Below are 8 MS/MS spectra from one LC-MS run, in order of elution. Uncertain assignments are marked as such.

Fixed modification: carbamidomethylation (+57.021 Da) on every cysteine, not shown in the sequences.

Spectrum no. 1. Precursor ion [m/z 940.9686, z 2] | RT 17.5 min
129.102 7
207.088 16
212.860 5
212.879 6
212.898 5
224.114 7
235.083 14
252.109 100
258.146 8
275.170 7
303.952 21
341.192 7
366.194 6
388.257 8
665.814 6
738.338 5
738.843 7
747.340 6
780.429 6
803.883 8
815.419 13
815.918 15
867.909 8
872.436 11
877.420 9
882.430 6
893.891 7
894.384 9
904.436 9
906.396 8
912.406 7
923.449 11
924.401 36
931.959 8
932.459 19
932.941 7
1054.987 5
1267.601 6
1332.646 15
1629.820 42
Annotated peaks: 275.170 (y2), 388.257 (y3), 780.429 (y6), 1332.646 (y11), 1629.820 (y14), 815.419 (y14²⁺), 872.436 (y15²⁺), 252.109 (b2), 665.814 (b12²⁺), 747.340 (b13²⁺), 803.883 (b14²⁺), 867.909 (b15²⁺), 129.102 (y1-H2O), 258.146 (y2-NH3), 235.083 (b2-NH3), 738.338 (b13-H2O²⁺), 224.114 (a2), 931.959 (parent-H2O²⁺), 932.459 (parent-NH3²⁺), 738.843 (b13-H2O²⁺ 13C), 815.918 (y14²⁺ 13C)
Best hit: HNPTVTGHQEQTYLQK (0.99)

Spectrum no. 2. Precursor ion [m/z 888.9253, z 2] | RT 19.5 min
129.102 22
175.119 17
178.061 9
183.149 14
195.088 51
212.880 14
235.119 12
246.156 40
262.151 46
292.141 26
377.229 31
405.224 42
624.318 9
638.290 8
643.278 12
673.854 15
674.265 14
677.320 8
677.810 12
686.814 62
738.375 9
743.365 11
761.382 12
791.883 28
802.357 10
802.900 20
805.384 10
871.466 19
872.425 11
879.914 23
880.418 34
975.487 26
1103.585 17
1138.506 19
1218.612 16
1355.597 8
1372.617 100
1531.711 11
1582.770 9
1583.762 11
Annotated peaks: 175.119 (y1), 262.151 (y2), 1138.506 (y12), 638.290 (y13²⁺), 1372.617 (y14), 686.814 (y14²⁺), 1582.770 (y16), 791.883 (y16²⁺), 195.088 (b2), 292.141 (b3), 405.224 (b4), 1355.597 (y14-NH3), 677.810 (y14-H2O²⁺), 377.229 (a4), 879.914 (parent-H2O²⁺), 880.418 (parent-NH3²⁺), 235.119 (internal HP), 1583.762 (y16 13C)
Best hit: GHPIPHGGMQGGFGGQSR (0.90)

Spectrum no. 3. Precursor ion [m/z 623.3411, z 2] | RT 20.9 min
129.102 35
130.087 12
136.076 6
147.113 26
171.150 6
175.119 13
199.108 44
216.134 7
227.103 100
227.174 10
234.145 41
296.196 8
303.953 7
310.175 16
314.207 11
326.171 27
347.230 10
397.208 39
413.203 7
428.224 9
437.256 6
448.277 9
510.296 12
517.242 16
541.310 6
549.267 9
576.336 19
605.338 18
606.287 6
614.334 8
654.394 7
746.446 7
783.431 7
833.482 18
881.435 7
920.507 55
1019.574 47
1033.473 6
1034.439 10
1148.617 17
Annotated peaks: 147.113 (y1), 234.145 (y2), 347.230 (y3), 448.277 (y4), 576.336 (y6), 746.446 (y7), 833.482 (y8), 920.507 (y9), 1019.574 (y10), 510.296 (y10²⁺), 1148.617 (y11), 227.103 (b2), 326.171 (b3), 413.203 (b4), 129.102 (y1-H2O), 130.087 (y1-NH3), 216.134 (y2-H2O), 881.435 (b9-H2O), 199.108 (a2), 614.334 (parent-H2O²⁺)
Best hit: PEVSSK(+42.01)GATISK (0.99)

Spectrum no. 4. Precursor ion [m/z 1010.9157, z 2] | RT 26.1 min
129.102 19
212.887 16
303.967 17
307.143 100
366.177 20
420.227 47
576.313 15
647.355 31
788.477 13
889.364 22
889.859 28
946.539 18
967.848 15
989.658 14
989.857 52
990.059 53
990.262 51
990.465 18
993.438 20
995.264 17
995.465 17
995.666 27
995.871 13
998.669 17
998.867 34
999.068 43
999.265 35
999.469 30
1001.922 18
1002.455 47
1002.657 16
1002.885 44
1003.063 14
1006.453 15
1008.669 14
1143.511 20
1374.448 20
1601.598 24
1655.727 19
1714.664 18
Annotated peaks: 307.143 (y2), 420.227 (y3), 576.313 (y5), 647.355 (y6), 1006.453 (y9), 1143.511 (y10), 889.364 (y16²⁺), 1374.448 (b12), 1601.598 (b15), 1714.664 (b16), 129.102 (y1-H2O), 1001.922 (parent-H2O²⁺), 889.859 (y16²⁺ 13C)
Best hit: GWGNSDCTHDEDAGVICK (0.90)

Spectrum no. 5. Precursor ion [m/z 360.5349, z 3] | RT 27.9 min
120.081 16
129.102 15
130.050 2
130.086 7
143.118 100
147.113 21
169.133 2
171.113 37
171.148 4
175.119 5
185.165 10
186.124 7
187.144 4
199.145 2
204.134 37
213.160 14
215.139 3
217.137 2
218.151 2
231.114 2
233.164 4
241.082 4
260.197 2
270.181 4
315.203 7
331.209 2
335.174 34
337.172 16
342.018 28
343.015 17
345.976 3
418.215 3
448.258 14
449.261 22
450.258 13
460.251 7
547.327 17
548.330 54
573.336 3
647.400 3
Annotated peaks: 147.113 (y1), 218.151 (y2), 315.203 (y3), 129.102 (y1-H2O), 130.086 (y1-NH3), 120.081 (imm. F)
Best hit: QFFDKVPAK (0.90)
Probable second peptide in the scan: AVVLMGK (2+), giving 171.113 (b2), 204.134 (y2), 270.181 (b3), 335.174 (y3), 448.258 (y4), 547.327 (y5)

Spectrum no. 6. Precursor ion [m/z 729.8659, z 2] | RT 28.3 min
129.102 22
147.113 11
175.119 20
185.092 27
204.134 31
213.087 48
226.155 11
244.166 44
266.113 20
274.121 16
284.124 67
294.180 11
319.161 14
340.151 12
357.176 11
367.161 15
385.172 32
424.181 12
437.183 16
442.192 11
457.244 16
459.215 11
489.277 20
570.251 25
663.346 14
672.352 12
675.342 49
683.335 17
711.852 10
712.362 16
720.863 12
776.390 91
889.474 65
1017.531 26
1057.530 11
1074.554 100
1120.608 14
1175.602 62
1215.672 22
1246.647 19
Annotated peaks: 147.113 (y1), 675.342 (y5), 357.176 (b4), 129.102 (a2), 720.863 (parent-H2O²⁺)
Best hit: VGEAIANENWDLK (0.75)

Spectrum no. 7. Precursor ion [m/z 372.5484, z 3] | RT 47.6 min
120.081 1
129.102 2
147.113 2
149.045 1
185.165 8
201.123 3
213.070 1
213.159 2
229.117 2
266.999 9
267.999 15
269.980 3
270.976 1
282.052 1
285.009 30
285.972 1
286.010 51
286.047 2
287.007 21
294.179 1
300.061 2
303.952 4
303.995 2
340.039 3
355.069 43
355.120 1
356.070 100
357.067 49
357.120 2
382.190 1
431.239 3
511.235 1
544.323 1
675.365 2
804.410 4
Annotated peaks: 147.113 (y1), 294.179 (y2), 431.239 (y3), 544.323 (y4), 675.365 (y5), 804.410 (y6), 213.159 (b2), 129.102 (y1-H2O), 185.165 (a2), 120.081 (imm. F)
Best hit: VIVEMIHFK (0.90)

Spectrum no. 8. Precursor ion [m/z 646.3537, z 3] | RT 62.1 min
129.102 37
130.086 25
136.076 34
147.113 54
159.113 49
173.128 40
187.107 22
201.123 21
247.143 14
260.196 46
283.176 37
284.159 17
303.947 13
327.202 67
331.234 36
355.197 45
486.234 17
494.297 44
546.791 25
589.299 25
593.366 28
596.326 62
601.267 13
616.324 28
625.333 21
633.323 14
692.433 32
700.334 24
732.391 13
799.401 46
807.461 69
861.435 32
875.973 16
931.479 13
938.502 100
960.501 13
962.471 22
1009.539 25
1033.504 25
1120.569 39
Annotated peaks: 633.323 (y5), 732.391 (y6), 861.435 (y7), 960.501 (y8), 875.973 (y15²⁺), 187.107 (b2), 159.113 (a2)
Best hit: SVAVLEHQLVEVEETVR (0.90)

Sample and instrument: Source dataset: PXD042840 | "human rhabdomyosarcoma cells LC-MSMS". The specimen is from Homo sapiens. The proteins underwent trypsin digestion. Note that the data were acquired on Q Exactive HF with HCD fragmentation.